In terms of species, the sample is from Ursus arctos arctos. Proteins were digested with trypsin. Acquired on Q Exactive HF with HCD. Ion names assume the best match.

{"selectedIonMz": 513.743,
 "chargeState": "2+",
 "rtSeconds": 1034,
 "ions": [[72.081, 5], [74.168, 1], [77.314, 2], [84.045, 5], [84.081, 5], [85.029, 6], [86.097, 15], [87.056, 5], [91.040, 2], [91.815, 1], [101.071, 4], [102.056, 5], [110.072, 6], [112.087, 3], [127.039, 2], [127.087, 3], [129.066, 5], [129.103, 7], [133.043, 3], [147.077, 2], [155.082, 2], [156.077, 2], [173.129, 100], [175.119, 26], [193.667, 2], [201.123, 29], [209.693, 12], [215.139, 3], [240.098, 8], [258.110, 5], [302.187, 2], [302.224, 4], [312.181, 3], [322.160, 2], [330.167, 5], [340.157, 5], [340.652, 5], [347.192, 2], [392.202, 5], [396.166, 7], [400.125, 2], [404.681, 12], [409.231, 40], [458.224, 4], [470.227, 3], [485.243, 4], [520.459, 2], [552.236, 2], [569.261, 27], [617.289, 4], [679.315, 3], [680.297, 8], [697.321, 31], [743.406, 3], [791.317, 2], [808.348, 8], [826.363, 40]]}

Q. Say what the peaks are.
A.
m/z 175.119: y1
m/z 312.181: y2
m/z 409.231: y3
m/z 569.261: y4
m/z 697.321: y5
m/z 826.363: y6
m/z 470.227: y7++
m/z 201.123: b2
m/z 330.167: b3
m/z 458.224: b4
m/z 392.202: y3-NH3
m/z 552.236: y4-NH3
m/z 680.297: y5-NH3
m/z 340.652: y5-NH3++
m/z 808.348: y6-H2O
m/z 404.681: y6-H2O++
m/z 173.129: a2
m/z 240.098: EQ-H2O internal
m/z 258.110: EQ internal
m/z 84.045: immonium E-H2O
m/z 86.097: immonium L/I
m/z 101.071: immonium Q
m/z 102.056: immonium E
m/z 110.072: immonium H
m/z 112.087: immonium R-NH3
m/z 133.043: immonium C(cam)

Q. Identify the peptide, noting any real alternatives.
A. SLEQC[+57.0215]PHR
Match confidence: 99%
Alternative assignments: none